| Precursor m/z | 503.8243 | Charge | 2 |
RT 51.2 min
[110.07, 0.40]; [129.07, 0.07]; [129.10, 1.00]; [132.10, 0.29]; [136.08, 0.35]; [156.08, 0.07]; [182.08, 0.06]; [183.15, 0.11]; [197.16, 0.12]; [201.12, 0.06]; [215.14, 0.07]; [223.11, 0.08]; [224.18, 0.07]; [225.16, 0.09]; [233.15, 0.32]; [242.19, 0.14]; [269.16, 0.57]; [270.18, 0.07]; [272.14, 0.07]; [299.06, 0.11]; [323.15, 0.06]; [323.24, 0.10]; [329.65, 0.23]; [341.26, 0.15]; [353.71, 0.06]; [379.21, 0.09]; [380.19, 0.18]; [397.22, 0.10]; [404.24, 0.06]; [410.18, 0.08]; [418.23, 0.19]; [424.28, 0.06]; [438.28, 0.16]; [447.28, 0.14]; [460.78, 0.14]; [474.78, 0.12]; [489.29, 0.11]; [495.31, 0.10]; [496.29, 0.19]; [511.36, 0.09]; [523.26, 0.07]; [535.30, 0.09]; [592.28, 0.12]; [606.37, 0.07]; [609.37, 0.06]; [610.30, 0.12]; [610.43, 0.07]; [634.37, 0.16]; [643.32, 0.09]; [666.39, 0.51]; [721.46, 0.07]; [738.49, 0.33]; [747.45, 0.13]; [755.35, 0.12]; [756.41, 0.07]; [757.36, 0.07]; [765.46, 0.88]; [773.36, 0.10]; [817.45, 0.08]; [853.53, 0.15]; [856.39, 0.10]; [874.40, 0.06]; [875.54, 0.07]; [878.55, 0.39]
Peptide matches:
#1 KLVGIVQHI | 0.99
Modifications: none
Chemical formula: C47H83N13O11
Cleavages seen: 8 of 8
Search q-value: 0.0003
Measured neutral mass: 1005.634 Da
Residues the ladder does not order: none
Matched peaks: 132.10 is y1, 269.16 is y2, 397.22 is y3, 496.29 is y4, 609.37 is y5, 666.39 is y6, 765.46 is y7, 878.55 is y8, 242.19 is b2, 341.26 is b3, 511.36 is b5, 610.43 is b6, 738.49 is b7, 875.54 is b8, 438.28 is b8²⁺, 379.21 is y3-H2O, 380.19 is y3-NH3, 224.18 is b2-H2O, 225.16 is b2-NH3, 323.24 is b3-H2O, 721.46 is b7-NH3, 495.31 is parent-NH3²⁺, 270.18 is int LVG, 110.07 is immonium H
Likely co-fragmented peptide: GQHSISYTL, charge 2, m/z 503.25; its peaks: 233.15 is y2, 323.15 is b3, 410.18 is b4, 523.26 is b5, 610.30 is b6, 773.36 is b7

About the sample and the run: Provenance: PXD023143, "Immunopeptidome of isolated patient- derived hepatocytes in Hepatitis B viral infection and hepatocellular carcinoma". organism=Homo sapiens. The peptides were measured without protease digestion. Fragment spectra were generated by HCD and measured on Orbitrap Fusion Lumos.